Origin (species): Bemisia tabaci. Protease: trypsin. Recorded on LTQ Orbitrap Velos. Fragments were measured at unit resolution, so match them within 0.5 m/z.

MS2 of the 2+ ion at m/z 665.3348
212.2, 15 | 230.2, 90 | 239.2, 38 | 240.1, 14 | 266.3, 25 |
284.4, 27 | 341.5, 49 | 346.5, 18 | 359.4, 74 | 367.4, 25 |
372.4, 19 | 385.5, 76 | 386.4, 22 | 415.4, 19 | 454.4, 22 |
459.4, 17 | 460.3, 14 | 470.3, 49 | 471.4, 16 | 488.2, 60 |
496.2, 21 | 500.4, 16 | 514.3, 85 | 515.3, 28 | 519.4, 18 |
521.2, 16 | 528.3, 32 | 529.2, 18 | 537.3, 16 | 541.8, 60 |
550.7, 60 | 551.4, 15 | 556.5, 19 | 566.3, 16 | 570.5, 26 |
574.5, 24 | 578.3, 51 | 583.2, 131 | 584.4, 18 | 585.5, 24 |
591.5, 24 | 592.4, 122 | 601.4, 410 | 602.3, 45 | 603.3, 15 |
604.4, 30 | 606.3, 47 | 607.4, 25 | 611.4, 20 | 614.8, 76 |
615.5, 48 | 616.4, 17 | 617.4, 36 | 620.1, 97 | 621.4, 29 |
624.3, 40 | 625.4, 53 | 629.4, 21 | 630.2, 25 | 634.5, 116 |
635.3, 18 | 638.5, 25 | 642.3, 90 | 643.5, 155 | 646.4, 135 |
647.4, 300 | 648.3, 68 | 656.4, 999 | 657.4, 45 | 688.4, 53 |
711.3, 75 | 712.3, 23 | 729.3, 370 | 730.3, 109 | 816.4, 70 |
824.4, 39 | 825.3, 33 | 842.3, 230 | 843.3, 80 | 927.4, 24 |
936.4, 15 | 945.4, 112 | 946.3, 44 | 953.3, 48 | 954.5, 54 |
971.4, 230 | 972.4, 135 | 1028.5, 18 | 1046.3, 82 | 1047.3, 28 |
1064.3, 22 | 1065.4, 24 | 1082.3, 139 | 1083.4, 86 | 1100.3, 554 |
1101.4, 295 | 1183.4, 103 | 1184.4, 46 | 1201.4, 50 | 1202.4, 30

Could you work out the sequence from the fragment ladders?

The precursor at m/z 665.3348 with charge 2+ has a neutral mass of 1328.655 Da.

The y ions, taken from the C-terminus, build up from water plus a proton (19.018):
y(n) 514.3: +495.3 = a gap, left open
y(n) 642.3: +128.0 = K/Q
y(n) 729.3: +87.0 = S
y(n) 842.3: +113.0 = L/I
y(n) 971.4: +129.1 = E
y(n) 1100.3: +128.9 = E
How far from the last y ion to MH+? 229.4 = possibly D + N, or K/Q + T (order not shown)

From a start of one proton (1.007), the b ions read from the N-terminal end:
b2 230.2: +229.2 = possibly D + N, or K/Q + T (order not shown)
b4 488.2: +258.0 = perhaps E + E
b5 601.4: +113.2 = L/I
b6 688.4: +87.0 = S
b7 816.4: +128.0 = K/Q
b8 945.4: +129.0 = E
b9 1046.3: +100.9 = T
b10 1183.4: +137.1 = H
Spacing between the final b ion and MH+ minus water: 128.3 = K/Q

Reading, N- to C-terminus: [229.2]EELS(K/Q)ETH(K/Q) (unresolved stretches are given as masses). L is written for L/I.

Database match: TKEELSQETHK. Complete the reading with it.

229.2 Da is TK, whose residues add up to 229.143.
Total: 1328.657 Da calculated, 1328.655 Da from the precursor.

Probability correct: 99%
Annotated peaks:
| m/z | ion |
|---|---|
| 230.2 | b2 |
| 470.3 | b4-H2O |
| 471.4 | b4-H2O 13C |
| 488.2 | b4 |
| 496.2 | y4-H2O |
| 514.3 | y4 |
| 515.3 | y4 13C |
| 583.2 | b5-H2O |
| 584.4 | b5-H2O 13C |
| 592.4 | b10^2 |
| 601.4 | b5 |
| 602.3 | b5 13C |
| 624.3 | y5-H2O |
| 642.3 | y5 |
| 656.4 | prec-H2O^2 |
| 688.4 | b6 |
| 711.3 | y6-H2O |
| 729.3 | y6 |
| 730.3 | y6 13C |
| 816.4 | b7 |
| 824.4 | y7-H2O |
| 842.3 | y7 |
| 843.3 | y7 13C |
| 927.4 | b8-H2O |
| 945.4 | b8 |
| 946.3 | b8 13C |
| 953.3 | y8-H2O |
| 954.5 | y8-NH3 |
| 971.4 | y8 |
| 972.4 | y8 13C |
| 1046.3 | b9 |
| 1047.3 | b9 13C |
| 1082.3 | y9-H2O |
| 1083.4 | y9-H2O 13C |
| 1100.3 | y9 |
| 1101.4 | y9 13C |
| 1183.4 | b10 |
| 1184.4 | b10 13C |